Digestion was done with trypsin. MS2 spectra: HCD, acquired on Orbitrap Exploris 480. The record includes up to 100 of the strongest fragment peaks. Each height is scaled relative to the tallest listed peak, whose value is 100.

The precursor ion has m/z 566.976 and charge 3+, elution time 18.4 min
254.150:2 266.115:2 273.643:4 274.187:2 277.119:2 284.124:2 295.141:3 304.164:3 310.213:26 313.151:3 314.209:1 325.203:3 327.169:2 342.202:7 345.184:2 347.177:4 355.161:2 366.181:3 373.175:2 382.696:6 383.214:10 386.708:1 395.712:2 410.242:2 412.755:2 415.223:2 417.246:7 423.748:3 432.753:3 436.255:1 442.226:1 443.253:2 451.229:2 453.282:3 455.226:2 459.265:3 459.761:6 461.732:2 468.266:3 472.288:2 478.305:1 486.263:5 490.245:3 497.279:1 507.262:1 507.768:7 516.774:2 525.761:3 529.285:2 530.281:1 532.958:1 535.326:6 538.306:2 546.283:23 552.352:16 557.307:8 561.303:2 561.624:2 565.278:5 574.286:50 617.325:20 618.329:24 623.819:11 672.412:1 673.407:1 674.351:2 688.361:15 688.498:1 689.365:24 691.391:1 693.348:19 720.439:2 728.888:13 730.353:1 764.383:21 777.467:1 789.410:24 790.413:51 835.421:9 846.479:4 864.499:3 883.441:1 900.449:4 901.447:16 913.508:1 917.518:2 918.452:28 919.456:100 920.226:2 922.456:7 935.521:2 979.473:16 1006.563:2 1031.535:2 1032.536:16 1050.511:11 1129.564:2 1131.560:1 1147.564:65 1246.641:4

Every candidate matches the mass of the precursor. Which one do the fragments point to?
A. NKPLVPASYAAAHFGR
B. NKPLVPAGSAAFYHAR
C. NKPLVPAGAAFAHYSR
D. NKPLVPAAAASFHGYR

Answer: B, NKPLVPAGSAAFYHAR.

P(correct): 99%
Assignments: {"273.643": "y4^2", "310.213": "int PLV", "313.151": "int PAGS", "325.203": "b6^2", "347.177": "y5^2", "382.696": "y6^2", "383.214": "y3", "423.748": "b9-18^2", "432.753": "b9^2", "436.255": "b4-17", "453.282": "b4", "455.226": "int PAGSAA", "459.265": "b10-18^2", "459.761": "b10-17^2", "461.732": "y8^2", "468.266": "b10^2", "478.305": "int PLVPA", "486.263": "y14^3", "490.245": "y9^2", "525.761": "y10^2", "535.326": "b5-17", "546.283": "y4", "552.352": "b5", "561.303": "p-17^3", "565.278": "y11-18^2", "574.286": "y11^2", "623.819": "y12^2", "693.348": "y5", "720.439": "b7", "728.888": "y14^2", "764.383": "y6", "777.467": "b8", "835.421": "y7", "846.479": "b9-18", "864.499": "b9", "917.518": "b10-18", "922.456": "y8", "935.521": "b10", "979.473": "y9", "1006.563": "b11", "1050.511": "y10", "1129.564": "y11-18", "1147.564": "y11", "1246.641": "y12"}
Further peaks fit a co-eluting peptide: VLETAAELER (2+, m/z 565.81): y2 304.164, b3 342.202, y3 417.246, b4 443.253, y5 617.325, y6 688.361, y7 789.410, y8 918.452, y9 1031.535